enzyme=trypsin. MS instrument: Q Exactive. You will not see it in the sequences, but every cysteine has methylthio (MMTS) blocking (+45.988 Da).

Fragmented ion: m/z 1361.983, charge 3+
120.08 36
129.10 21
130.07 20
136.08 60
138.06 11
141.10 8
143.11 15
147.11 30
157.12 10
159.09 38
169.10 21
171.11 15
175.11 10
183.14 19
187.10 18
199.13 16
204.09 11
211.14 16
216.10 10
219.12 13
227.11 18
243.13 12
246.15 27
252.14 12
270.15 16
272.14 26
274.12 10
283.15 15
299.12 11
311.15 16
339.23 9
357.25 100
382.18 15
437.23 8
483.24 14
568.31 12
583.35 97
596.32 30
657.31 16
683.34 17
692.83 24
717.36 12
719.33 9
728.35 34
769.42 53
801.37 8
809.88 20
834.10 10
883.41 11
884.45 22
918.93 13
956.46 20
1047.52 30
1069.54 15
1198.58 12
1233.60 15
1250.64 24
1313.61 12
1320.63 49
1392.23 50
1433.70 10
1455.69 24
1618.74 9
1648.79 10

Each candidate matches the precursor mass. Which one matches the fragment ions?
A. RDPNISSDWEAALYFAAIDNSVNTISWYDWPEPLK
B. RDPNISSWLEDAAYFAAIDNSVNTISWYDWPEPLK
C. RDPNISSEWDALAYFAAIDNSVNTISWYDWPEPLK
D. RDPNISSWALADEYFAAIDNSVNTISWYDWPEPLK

It's B: RDPNISSWLEDAAYFAAIDNSVNTISWYDWPEPLK.

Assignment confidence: 99%
What each peak is:
m/z 120.08: immonium F
m/z 136.08: immonium Y
m/z 147.11: y1
m/z 159.09: immonium W
m/z 216.10: internal NT
m/z 272.14: b2
m/z 274.12: internal SW
m/z 357.25: y3
m/z 483.24: b4
m/z 583.35: y5
m/z 596.32: b5
m/z 657.31: b11(2+)
m/z 683.34: b6
m/z 692.83: b12(2+)
m/z 717.36: y11(2+)
m/z 719.33: b13-18(2+)
m/z 728.35: b13(2+)
m/z 769.42: y6
m/z 801.37: b14-17(2+)
m/z 809.88: b14(2+)
m/z 883.41: b15(2+)
m/z 884.45: y7
m/z 918.93: b16(2+)
m/z 956.46: b8
m/z 1047.52: y8
m/z 1069.54: b9
m/z 1198.58: b10
m/z 1233.60: y9
m/z 1313.61: b11
m/z 1320.63: y10
m/z 1433.70: y11
m/z 1455.69: b13
m/z 1618.74: b14
m/z 1648.79: y13